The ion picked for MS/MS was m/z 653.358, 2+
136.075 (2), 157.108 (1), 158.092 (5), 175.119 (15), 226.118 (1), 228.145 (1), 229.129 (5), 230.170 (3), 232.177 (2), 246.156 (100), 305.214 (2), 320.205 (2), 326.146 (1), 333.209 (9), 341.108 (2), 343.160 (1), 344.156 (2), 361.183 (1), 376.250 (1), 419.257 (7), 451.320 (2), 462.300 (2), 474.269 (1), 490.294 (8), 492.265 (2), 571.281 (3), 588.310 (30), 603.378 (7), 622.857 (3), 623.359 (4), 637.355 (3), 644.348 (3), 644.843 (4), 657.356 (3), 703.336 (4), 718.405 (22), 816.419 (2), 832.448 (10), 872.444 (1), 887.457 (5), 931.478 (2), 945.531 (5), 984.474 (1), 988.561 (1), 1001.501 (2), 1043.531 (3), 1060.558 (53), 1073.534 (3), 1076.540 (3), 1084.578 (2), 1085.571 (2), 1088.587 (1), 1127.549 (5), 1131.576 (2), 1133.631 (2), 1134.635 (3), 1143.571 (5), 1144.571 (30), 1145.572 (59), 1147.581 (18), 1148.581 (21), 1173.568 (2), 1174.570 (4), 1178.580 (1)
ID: [+304.2071]-NALQEAEAR
Match probability: 0.95
Alternative assignments: nothing close
Calculated mass: 1304.7009 Da; Share of listed intensity explained: 44%; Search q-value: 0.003; Taxon: Mus musculus; Order not shown by the fragments: Q4-E7
Matched peaks: 246.156 is y2, 1060.558 is b7, 175.119 is y1, 490.294 is b2, 603.378 is b3, 419.257 is b1, 229.129 is y2-17, 887.457 is y8, 158.092 is y1-17, 644.843 is precursor-17^2, 703.336 is y6, 644.348 is precursor-18^2, 1043.531 is b7-17, 305.214 is tag ion, 816.419 is y7, 462.300 is a2, 228.145 is y2-18, 157.108 is y1-18

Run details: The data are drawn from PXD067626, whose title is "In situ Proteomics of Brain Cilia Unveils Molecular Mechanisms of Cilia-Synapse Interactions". organism=Mus musculus. Conditions of this sample: extract: streptavidin-enriched biotinylated proteins; fraction: fraction 2. Digestion enzyme: trypsin. Fragmented by HCD.